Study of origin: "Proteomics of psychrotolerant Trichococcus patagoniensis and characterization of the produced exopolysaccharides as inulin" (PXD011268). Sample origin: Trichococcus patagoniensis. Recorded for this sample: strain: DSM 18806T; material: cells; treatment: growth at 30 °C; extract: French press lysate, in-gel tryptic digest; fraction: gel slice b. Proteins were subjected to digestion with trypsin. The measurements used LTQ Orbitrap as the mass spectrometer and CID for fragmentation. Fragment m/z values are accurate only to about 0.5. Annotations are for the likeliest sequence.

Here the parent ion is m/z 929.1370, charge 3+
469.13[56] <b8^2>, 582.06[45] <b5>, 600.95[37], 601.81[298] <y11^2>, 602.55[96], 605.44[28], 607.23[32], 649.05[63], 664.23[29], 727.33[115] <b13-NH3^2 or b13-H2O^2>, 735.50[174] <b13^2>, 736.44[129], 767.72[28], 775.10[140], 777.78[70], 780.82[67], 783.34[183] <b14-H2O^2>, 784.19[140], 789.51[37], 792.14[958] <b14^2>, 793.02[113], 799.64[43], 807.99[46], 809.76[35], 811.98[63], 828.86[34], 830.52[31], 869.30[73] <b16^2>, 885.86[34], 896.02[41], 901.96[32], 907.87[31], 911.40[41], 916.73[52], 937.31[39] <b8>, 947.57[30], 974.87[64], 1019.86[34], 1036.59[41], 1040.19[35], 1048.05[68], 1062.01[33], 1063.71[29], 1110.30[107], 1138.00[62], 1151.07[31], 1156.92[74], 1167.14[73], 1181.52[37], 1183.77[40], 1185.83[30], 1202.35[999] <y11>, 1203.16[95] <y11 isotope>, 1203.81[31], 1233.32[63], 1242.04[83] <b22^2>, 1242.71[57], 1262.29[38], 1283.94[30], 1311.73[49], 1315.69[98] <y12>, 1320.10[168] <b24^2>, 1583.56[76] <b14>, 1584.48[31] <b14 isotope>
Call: DQNHSLELGSNQFIPGFEEQLVGVK
Chance of being right: 90%
Elemental formula: C123H189N33O41
Theoretical neutral mass: 2784.3719 Da
Precursor mass error: +6.2 ppm
Bonds covered: 7 of 24
Protein: Trigger factor (tig, A0A2T5ILQ5)
Residues: 183-207
Protein's organism: Trichococcus patagoniensis
Residues the ladder does not order: D1-S5, L6-L8, G9-F13, P15-G16, F17-V22, G23-V24